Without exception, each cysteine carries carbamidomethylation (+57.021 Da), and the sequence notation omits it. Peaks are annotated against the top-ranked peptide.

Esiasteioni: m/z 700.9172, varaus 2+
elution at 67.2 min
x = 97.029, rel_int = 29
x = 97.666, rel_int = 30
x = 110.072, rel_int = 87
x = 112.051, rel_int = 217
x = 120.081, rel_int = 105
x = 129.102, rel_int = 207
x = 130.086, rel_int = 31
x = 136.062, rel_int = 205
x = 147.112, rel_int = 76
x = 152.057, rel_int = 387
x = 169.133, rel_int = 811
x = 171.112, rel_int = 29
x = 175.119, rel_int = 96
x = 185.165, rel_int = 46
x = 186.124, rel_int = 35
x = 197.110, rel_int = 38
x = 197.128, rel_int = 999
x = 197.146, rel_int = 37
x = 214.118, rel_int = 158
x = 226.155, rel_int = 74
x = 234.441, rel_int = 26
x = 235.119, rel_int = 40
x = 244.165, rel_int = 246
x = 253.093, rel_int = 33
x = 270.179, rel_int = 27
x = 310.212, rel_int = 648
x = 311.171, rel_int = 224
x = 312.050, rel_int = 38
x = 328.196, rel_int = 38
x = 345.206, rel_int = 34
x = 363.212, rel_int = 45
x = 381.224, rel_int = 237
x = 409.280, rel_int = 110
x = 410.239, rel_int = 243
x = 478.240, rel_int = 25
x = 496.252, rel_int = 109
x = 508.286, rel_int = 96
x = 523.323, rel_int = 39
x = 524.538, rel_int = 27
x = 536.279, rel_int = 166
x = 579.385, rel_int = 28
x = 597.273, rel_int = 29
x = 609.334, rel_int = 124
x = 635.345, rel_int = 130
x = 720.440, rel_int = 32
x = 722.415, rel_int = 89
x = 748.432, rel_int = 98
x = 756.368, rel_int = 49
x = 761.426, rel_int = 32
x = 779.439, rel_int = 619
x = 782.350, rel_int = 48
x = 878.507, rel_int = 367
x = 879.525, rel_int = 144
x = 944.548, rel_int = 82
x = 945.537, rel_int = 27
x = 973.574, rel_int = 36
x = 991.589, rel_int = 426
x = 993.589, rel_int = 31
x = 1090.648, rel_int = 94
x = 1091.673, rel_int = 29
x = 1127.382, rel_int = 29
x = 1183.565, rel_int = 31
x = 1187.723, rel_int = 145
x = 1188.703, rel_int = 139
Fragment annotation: 147.11 [y1]; 244.17 [y2]; 381.22 [y3]; 496.25 [y4]; 609.33 [y5]; 722.42 [y6]; 779.44 [y7]; 878.51 [y8]; 991.59 [y9]; 214.12 [b2]; 311.17 [b3]; 410.24 [b4]; 523.32 [b5]; 129.10 [y1-H2O]; 130.09 [y1-NH3]; 226.16 [y2-H2O]; 363.21 [y3-H2O]; 478.24 [y4-H2O]; 761.43 [y7-H2O]; 973.57 [y9-H2O]; 186.12 [a2]; 270.18 [internal-LVG]; 310.21 [internal-IPV]; 409.28 [internal-PVLV]; 579.39 [internal-PVLVGL]; 110.07 [immonium H]
Putative peptide: (carb)-GIPVLVGLLDHPK
Confidence: firm
Modifications: carbamylation on the N-terminus
Formula: C65H109N17O17
Monoisotopic mass: 1399.8187 Da
Mass error: +0.8 ppm
Explained intensity: 48%
Cleavages seen: 11 of 12
Order not fixed by the main ion series: G1-I2

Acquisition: organism=Homo sapiens. Sample details: material: lung tissue; clinical group: lung squamous cell carcinoma tumor; method: label-free LC-MS/MS, Q Exactive, basic reversed-phase fractionation; fraction: bRPLC fraction 05. The proteins underwent trypsin digestion. The technique used to fragment the peptides was HCD.